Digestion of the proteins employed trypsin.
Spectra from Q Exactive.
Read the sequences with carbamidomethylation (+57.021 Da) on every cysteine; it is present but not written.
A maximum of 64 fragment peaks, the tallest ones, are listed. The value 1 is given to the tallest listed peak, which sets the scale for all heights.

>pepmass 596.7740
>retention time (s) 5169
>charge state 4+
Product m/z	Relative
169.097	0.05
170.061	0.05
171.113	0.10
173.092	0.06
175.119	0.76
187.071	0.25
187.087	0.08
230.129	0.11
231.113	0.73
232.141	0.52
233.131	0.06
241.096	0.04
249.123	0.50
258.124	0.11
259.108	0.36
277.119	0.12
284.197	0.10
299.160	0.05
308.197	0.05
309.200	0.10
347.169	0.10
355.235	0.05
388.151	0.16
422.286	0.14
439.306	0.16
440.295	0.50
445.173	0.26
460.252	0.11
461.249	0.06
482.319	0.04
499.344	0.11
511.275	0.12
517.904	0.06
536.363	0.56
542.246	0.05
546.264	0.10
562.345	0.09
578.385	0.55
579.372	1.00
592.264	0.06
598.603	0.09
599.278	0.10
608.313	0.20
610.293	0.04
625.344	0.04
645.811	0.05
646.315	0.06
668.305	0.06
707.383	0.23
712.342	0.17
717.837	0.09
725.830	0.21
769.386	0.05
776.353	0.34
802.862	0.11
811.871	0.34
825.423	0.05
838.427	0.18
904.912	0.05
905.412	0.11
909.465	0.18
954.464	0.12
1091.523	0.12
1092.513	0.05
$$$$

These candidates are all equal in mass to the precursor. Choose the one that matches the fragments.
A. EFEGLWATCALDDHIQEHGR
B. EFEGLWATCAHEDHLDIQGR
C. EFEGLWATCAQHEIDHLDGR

C (EFEGLWATCAQHEIDHLDGR).

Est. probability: 99%
Explained peaks: 171.113 internal GL, 173.092 internal AT, 175.119 y1, 187.071 internal EG, 230.129 internal WA-CO, 232.141 y2, 249.123 a2, 258.124 internal WA, 259.108 b2-H2O, 277.119 b2, 299.160 y5(2+), 347.169 y3, 388.151 b3-H2O, 445.173 b4-H2O, 460.252 y4, 517.904 y13(3+), 546.264 y9(2+), 610.293 y10(2+), 645.811 y11(2+), 646.315 y11(2+) M+1, 712.342 y6, 725.830 y12(2+), 776.353 y13(2+), 802.862 y14-H2O(2+), 811.871 y14(2+), 825.423 y7, 904.912 y15(2+), 954.464 y8, 1091.523 y9